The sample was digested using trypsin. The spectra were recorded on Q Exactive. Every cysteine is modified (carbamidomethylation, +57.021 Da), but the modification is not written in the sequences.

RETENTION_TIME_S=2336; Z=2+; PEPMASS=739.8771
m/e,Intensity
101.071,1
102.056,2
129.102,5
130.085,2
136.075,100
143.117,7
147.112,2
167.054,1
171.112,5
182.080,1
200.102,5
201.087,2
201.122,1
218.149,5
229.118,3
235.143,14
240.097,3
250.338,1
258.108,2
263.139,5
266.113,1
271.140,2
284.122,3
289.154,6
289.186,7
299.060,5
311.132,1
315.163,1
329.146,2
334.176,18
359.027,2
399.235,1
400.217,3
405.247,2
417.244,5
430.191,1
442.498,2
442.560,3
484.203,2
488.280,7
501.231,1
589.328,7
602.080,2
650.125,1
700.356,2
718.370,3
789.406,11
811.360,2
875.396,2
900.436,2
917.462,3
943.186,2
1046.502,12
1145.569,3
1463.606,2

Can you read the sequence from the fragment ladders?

The precursor is at m/z 739.8771, its charge is 2+, and its neutral mass is 1477.740 Da.

y series, C-terminal residue first, counted from water plus a proton (19.018):
y1 147.112: +128.094 = K
y2 218.149: +71.037 = A
y3 289.186: +71.037 = A
y4 417.244: +128.058 = Q
y5 488.280: +71.036 = A
y6 589.328: +101.048 = T
y7 718.370: +129.042 = E
y8 789.406: +71.036 = A
y9 917.462: +128.056 = Q
y10 1046.502: +129.040 = E
y11 1145.569: +99.067 = V
Final y -> MH+: 333.18 = an unassigned stretch

b ladder (N-terminus first), start = proton (1.007):
b2 171.112: +170.105 = a gap, perhaps A + V, or G + L/I
b3 334.176: +163.064 = Y

So far the sequence reads (170.105 Da)YVEQAETAQAAK, with masses in place of the unread parts.

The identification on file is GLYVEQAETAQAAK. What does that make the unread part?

GL weighs 170.106, for the gap of 170.105.
The peptide's calculated mass is 1477.741 Da.

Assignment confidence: 0.99
Ion assignments:
101.071: immonium Q
102.056: immonium E
129.102: y1-H2O
130.085: y1-NH3
136.075: immonium Y
143.117: a2
147.112: y1
171.112: b2
200.102: int. QA
201.087: int. AE
201.122: y2-NH3
218.149: y2
229.118: int. VE
235.143: int. YV-CO
240.097: int. EQ-H2O
258.108: int. EQ
263.139: int. YV
271.140: int. AQA
289.186: y3
311.132: int. EQA-H2O
329.146: int. EQA
334.176: b3
399.235: y4-H2O
400.217: y4-NH3
417.244: y4
430.191: int. QAET
488.280: y5
589.328: y6
700.356: y7-H2O
718.370: y7
789.406: y8
900.436: y9-NH3
917.462: y9
1046.502: y10
1145.569: y11